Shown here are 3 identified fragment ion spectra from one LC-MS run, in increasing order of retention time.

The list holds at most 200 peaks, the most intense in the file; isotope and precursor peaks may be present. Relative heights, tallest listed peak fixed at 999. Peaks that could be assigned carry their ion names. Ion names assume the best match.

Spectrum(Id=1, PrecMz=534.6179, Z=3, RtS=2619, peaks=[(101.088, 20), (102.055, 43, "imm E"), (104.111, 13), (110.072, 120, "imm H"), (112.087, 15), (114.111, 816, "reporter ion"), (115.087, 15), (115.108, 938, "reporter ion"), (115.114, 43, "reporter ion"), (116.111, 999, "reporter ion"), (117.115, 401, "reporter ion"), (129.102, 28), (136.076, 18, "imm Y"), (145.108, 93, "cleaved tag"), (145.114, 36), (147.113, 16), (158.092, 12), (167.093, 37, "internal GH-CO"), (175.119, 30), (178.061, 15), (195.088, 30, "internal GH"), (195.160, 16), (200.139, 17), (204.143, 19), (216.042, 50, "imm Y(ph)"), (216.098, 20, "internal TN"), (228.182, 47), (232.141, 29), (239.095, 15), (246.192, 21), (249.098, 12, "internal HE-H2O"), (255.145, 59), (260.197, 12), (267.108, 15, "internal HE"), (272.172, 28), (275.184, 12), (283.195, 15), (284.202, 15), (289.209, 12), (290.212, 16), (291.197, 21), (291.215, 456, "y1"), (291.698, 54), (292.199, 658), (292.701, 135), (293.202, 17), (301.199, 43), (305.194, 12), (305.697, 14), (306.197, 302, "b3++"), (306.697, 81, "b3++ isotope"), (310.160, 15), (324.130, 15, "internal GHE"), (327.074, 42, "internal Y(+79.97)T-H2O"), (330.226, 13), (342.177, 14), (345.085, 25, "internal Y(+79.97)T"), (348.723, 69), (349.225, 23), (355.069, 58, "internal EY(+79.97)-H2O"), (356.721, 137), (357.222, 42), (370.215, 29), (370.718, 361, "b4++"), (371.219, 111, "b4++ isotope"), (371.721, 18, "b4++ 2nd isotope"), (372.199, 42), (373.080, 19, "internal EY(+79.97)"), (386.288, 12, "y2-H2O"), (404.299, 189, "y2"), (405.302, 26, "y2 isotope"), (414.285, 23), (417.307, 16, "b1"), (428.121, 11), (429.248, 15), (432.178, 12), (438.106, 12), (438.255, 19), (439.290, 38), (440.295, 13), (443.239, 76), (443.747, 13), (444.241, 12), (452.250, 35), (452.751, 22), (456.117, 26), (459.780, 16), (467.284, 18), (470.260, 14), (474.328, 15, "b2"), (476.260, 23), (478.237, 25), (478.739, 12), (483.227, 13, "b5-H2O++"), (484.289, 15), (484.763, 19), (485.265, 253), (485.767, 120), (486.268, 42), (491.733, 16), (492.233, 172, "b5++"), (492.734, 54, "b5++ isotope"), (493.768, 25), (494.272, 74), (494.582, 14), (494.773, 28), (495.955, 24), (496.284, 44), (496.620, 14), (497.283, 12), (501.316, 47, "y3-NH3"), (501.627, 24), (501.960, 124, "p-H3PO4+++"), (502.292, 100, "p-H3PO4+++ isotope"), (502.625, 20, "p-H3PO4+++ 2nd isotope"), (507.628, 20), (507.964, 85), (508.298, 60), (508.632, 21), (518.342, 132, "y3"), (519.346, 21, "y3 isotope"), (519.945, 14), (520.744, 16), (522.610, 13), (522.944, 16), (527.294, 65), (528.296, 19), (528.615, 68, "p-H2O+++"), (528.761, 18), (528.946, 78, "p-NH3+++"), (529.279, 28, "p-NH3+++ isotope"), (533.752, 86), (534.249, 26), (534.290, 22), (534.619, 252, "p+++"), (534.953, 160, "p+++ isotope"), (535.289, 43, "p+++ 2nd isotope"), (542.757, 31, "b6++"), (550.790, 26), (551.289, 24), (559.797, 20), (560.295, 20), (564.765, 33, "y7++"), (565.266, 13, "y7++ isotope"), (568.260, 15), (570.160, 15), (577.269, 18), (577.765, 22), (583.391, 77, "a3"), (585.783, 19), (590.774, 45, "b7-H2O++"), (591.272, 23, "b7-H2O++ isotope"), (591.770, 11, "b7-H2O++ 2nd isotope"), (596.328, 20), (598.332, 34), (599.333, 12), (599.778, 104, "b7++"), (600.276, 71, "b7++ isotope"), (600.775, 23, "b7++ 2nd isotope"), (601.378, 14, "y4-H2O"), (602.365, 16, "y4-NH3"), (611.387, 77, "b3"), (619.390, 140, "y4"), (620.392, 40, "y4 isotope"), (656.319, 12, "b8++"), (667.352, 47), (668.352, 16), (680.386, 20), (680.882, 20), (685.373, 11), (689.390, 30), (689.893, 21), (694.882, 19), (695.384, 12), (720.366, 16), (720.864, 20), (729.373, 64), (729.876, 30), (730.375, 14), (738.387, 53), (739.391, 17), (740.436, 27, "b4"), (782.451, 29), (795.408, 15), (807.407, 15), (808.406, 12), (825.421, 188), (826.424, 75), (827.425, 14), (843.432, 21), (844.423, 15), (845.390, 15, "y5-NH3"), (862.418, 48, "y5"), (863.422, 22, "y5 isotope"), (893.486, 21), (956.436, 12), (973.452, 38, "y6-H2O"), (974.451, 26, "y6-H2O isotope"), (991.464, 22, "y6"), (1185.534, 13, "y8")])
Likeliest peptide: (+144.10)-K(+144.10)GHEY(+79.97)TNIK(+144.10) [0.95]
Formula: C60[13C]9H113N17[15N]3O21P

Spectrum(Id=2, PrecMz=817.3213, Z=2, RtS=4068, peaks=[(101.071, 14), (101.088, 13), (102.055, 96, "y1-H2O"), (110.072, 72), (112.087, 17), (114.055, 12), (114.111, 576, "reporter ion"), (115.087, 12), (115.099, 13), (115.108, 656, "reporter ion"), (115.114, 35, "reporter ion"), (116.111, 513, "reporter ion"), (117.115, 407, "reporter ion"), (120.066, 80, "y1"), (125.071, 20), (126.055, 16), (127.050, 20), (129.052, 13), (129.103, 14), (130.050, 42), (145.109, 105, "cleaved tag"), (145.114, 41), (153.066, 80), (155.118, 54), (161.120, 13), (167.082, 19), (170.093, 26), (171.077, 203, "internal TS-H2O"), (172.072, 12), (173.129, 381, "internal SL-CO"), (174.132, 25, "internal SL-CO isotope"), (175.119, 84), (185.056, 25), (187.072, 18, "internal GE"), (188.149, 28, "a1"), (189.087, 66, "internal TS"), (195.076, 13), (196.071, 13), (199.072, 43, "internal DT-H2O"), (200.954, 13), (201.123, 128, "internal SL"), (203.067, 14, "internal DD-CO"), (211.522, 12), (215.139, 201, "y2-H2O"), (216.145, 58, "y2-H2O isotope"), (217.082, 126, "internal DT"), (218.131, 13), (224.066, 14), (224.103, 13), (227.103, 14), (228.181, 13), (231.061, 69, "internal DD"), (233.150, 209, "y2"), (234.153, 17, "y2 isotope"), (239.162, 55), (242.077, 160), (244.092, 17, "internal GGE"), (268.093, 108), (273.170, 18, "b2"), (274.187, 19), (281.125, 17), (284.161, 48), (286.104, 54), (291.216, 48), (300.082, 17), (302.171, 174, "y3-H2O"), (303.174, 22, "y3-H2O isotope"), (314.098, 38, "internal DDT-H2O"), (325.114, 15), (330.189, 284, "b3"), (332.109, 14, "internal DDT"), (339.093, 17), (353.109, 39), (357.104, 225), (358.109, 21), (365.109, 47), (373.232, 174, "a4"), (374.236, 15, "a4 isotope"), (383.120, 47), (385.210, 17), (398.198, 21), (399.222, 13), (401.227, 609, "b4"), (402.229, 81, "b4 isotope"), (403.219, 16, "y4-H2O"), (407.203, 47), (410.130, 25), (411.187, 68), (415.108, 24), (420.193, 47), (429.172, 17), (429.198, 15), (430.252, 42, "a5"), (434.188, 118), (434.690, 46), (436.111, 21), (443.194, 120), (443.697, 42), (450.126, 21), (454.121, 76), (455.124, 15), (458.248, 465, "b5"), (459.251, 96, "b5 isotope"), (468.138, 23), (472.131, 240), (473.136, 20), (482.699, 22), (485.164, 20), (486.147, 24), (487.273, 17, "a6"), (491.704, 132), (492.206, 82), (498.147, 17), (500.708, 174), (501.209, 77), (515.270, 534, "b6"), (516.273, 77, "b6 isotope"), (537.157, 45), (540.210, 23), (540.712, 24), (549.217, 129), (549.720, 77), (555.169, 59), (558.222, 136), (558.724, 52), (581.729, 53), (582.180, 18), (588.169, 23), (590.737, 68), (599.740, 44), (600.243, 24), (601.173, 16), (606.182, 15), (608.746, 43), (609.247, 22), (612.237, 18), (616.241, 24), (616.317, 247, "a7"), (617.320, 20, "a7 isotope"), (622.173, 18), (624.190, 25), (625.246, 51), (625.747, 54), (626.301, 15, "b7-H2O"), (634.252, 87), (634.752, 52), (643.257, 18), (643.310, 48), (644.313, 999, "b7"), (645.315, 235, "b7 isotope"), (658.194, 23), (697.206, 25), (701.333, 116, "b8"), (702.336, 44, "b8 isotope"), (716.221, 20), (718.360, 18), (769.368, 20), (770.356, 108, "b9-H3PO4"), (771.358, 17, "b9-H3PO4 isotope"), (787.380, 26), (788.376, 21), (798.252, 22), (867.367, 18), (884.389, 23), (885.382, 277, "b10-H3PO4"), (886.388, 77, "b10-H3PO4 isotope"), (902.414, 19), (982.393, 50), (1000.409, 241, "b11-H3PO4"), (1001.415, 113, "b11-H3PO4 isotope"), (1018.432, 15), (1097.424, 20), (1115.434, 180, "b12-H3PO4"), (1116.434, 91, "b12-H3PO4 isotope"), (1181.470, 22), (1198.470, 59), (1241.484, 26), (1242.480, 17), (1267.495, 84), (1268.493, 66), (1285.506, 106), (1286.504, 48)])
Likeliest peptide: (+144.10)-AGGAGGEGS(+79.97)DDDTSLT [0.99]
Formula: C57[13C]3H97N17[15N]O33P

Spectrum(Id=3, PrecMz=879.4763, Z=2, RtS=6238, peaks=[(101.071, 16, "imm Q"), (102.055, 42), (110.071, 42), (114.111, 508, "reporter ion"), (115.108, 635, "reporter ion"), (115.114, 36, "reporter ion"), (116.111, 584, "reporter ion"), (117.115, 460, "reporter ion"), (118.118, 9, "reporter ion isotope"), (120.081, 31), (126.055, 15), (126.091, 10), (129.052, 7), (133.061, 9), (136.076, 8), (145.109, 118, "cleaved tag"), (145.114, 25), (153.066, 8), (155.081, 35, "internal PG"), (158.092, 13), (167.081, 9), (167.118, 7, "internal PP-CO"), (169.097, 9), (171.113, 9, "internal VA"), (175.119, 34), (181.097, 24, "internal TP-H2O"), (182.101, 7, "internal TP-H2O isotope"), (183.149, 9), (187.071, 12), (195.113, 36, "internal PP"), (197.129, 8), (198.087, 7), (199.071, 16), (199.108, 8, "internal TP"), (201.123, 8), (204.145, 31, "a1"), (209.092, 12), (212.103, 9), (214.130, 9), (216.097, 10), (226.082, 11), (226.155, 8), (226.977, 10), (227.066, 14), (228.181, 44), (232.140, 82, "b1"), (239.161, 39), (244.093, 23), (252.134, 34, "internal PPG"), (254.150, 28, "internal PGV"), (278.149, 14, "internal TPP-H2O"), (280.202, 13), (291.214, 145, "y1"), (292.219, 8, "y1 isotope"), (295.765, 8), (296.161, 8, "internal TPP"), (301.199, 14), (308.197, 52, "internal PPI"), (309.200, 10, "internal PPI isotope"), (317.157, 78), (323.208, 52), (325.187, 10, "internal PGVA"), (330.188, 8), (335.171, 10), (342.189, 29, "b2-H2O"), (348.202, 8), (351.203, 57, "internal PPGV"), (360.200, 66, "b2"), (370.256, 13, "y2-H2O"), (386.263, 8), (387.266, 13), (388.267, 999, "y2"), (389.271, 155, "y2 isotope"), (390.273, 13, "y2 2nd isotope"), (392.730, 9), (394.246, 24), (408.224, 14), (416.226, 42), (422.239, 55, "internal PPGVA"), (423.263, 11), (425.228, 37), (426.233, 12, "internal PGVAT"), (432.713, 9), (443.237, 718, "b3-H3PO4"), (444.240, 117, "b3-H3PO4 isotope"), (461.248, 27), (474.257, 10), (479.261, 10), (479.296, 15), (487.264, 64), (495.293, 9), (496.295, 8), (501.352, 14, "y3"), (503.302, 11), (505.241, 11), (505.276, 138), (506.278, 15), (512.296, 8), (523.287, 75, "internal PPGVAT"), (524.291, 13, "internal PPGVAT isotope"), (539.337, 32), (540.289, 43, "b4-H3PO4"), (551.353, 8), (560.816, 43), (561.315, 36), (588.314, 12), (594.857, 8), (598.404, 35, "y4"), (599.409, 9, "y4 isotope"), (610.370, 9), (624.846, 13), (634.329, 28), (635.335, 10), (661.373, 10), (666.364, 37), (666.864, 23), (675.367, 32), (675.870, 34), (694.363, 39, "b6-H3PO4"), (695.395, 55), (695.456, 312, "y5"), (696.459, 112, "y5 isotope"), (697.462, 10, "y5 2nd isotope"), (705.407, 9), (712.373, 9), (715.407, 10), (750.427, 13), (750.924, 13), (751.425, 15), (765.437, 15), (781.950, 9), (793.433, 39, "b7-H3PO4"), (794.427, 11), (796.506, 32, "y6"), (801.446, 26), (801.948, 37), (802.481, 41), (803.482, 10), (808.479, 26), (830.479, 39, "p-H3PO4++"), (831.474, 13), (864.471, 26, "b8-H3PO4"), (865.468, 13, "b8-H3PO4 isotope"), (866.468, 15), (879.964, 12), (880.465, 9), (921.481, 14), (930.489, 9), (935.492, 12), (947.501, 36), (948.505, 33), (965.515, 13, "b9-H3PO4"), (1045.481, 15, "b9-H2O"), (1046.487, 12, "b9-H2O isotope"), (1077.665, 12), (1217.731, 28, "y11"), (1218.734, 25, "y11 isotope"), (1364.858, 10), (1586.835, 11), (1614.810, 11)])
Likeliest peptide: (+144.10)-SQT(+79.97)PPGVATPPIPK(+144.10) [0.99]
Formula: C71[13C]6H129N18[15N]2O24P

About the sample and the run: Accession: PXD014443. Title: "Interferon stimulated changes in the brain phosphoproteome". The origin of the sample is Mus musculus. The sample: material: primary astrocytes; extract: singly phosphorylated peptides; fraction: 2. Protein cleavage by trypsin. Instrument used: Q Exactive.